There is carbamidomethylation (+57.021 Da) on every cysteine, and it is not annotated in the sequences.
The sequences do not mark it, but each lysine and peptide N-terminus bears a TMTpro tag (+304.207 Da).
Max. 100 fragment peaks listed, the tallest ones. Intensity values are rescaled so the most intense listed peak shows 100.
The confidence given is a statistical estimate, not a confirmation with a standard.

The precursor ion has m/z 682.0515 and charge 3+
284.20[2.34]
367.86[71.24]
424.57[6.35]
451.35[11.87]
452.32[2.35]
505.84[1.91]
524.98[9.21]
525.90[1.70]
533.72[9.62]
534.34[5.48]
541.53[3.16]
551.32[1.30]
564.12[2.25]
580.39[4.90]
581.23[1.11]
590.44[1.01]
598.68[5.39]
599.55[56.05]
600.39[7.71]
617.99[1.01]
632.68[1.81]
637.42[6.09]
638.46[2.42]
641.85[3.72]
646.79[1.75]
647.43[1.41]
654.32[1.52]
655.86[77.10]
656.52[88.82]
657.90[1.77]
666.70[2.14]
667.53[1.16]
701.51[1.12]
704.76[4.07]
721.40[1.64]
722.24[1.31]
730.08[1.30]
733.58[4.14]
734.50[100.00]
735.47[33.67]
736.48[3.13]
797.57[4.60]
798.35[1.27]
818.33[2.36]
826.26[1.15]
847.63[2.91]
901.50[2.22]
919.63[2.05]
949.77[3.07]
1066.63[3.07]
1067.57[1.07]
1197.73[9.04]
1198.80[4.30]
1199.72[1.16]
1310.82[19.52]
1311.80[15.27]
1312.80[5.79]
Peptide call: LLDDGTFMIPGEK [very strong, 99%]
Modifications: only the fixed ones
Explained intensity: 72%
Bond coverage: 7 of 12
Protein: Hematopoietic SH2 domain-containing protein (HSH2D, Q96JZ2)
Location: 84-96
Taxon: Homo sapiens
Observed mass: 2043.133 Da
Assignments:
367.86	y4++
451.35	y1
452.32	y1 isotope
524.98	b7-H2O++
533.72	b7++
580.39	y2
581.23	y2 isotope
599.55	b8++
637.42	y3
638.46	y3 isotope
655.86	b9++
734.50	y4
735.47	y4 isotope
797.57	b12++
847.63	y5
901.50	b6-H2O
919.63	b6
1066.63	b7
1067.57	b7 isotope
1197.73	b8
1198.80	b8 isotope
1310.82	b9
1311.80	b9 isotope

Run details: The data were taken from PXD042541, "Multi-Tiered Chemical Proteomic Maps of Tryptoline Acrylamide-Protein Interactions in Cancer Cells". The sample was taken from Homo sapiens. Proteins were subjected to digestion with trypsin. How were the ions fragmented? By CID. Fragment masses are of low resolution, good to about 0.5 m/z.